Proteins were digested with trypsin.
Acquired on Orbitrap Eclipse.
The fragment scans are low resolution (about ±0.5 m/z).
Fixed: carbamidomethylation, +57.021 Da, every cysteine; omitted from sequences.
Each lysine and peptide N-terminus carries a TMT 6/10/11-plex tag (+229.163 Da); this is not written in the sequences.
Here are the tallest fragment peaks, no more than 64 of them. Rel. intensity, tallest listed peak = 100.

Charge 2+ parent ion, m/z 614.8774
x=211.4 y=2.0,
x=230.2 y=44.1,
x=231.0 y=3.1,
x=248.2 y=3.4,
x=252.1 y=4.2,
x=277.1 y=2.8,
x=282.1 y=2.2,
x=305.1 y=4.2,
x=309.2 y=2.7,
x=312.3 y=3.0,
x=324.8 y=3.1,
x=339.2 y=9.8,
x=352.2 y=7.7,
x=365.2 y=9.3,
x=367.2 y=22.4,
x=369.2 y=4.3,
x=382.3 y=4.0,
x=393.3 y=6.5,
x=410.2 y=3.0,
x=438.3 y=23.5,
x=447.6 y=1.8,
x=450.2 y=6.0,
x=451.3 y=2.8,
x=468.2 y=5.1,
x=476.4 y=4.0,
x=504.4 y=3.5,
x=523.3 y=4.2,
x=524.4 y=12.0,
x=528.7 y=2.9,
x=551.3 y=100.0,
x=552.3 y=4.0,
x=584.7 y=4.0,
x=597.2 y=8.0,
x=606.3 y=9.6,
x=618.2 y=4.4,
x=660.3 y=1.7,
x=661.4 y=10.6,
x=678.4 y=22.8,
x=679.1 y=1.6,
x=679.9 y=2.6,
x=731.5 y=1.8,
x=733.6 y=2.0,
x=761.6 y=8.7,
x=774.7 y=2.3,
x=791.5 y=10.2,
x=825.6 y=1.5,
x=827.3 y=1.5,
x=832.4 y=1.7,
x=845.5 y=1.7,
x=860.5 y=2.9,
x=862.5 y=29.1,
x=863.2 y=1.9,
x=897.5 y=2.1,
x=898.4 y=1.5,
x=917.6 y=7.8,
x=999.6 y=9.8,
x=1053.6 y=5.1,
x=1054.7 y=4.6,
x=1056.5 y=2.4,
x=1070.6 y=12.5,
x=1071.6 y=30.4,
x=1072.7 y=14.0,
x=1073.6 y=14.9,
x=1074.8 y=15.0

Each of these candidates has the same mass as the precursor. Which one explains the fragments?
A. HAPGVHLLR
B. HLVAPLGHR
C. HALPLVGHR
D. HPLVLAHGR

C, HALPLVGHR. Matched b and y ions stand at 5 for A, 7 for B, 14 for C and 7 for D.

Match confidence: near certain
Fragment assignments: 551.3 is b3; 862.5 is y8; 438.3 is b2; 678.4 is y6; 367.2 is b1; 661.4 is y6-17; 791.5 is y7; 339.2 is a1; 761.6 is b5; 917.6 is b7; 352.2 is y3-17; 468.2 is y4; 369.2 is y3; 523.3 is a3; 552.3 is b3+i; 312.3 is y2; 410.2 is a2; 860.5 is b6